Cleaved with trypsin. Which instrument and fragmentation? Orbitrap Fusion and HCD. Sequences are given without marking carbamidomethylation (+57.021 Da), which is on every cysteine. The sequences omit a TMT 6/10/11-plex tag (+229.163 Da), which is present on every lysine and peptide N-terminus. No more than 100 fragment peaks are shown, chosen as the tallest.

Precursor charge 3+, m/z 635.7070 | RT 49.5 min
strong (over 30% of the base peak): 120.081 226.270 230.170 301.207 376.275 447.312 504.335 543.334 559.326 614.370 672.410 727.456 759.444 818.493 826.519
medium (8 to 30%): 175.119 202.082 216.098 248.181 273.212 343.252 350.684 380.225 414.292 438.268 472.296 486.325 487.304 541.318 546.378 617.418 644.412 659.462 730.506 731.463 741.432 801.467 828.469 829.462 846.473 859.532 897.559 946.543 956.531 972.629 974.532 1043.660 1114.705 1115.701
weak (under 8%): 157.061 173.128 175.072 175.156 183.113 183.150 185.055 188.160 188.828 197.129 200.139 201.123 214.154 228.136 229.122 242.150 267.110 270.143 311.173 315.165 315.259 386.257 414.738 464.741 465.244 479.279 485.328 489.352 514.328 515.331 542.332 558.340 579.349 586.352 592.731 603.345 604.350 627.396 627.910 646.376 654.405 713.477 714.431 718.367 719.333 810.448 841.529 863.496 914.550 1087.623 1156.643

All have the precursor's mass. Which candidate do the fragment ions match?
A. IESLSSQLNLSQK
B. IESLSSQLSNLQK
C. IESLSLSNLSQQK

Answer: B, IESLSSQLSNLQK. b and y ions with a match: 11 for A, 13 for B and 8 for C.

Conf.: 0.99
Matched peaks: [(230.17, "whole tag"), (315.17, "int(LSN)"), (315.26, "a1"), (343.25, "b1"), (376.28, "y1"), (472.30, "b2"), (486.33, "y2-H2O"), (487.30, "y2-NH3"), (504.34, "y2"), (541.32, "b3-H2O"), (559.33, "b3"), (617.42, "y3"), (654.41, "b4-H2O"), (672.41, "b4"), (714.43, "y4-NH3"), (731.46, "y4"), (741.43, "b5-H2O"), (759.44, "b5"), (801.47, "y5-NH3"), (818.49, "y5"), (828.47, "b6-H2O"), (846.47, "b6"), (914.55, "y6-NH3"), (946.54, "a7"), (956.53, "b7-H2O"), (974.53, "b7"), (1087.62, "b8"), (1156.64, "b9-H2O")]